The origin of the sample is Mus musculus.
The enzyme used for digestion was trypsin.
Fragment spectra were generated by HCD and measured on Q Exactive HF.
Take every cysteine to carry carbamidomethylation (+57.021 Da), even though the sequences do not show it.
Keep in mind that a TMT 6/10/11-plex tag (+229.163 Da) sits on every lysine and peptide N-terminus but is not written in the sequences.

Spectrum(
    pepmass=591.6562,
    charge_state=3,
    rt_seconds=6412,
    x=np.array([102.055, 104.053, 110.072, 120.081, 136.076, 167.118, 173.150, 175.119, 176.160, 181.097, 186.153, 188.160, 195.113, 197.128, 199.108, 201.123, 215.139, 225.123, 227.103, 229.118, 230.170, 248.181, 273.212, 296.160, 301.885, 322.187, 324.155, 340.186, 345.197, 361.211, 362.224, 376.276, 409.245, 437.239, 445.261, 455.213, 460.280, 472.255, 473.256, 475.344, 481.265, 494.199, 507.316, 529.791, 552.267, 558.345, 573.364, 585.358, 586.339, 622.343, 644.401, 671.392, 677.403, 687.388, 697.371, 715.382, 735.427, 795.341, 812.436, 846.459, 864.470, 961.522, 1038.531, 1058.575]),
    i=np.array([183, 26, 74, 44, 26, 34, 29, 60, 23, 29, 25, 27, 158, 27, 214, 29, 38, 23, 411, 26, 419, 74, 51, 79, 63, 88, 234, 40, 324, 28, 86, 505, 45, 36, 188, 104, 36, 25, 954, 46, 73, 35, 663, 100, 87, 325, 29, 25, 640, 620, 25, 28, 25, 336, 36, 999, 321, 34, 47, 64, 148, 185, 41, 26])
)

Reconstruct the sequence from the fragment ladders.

For precursor m/z 591.6562 and charge 3+: neutral mass 1771.947 Da.

y ions read from the C-terminal end; the starting point is water plus a proton (19.018):
y1 376.276: +357.258 = K(+229.16)
y2 507.316: +131.040 = M
y3 622.343: +115.027 = D
y4 735.427: +113.084 = L/I
y5 864.470: +129.043 = E
y6 961.522: +97.052 = P
y7 1058.575: +97.053 = P
Intact peptide (MH+) less the final y ion: 714.38 = a stretch that the mass alone does not identify

b series, N-terminal residue first, counted from a proton (1.007):
b1 345.197: +344.190 = D with the terminal +229.16
b2 473.256: +128.059 = Q
b3 586.339: +113.083 = L/I
b4 715.382: +129.043 = E
b5 812.436: +97.054 = P
b7 1038.531: +226.095 = possibly E + P (order not shown)

The matched peptide is DQLEPPEIDMK, calculated mass 1771.943 Da. The ladders do not distinguish L from I.

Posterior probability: 99%
Annotation: b4 = 715.382; b2 = 473.256; y2 = 507.316; b3 = 586.339; y3 = 622.343; y1 = 376.276; cleaved tag = 230.170; int EP = 227.103; a4 = 687.388; a3 = 558.345; b1 = 345.197; y4 = 735.427; int EPP = 324.155; int EP-CO = 199.108; a2 = 445.261; y6 = 961.522; imm E = 102.055; int PP = 195.113; y5 = 864.470; int PEID = 455.213; y7++ = 529.791; int PPEID = 552.267; y6++ = 481.265; y5-H2O = 846.459; b5 = 812.436; b7 = 1038.531; int LEP = 340.186; b4-H2O = 697.371; int LEPP = 437.239; int PP-CO = 167.118; int ID-CO = 201.123; y7 = 1058.575; imm M = 104.053; int ID = 229.118; y6-H2O++ = 472.255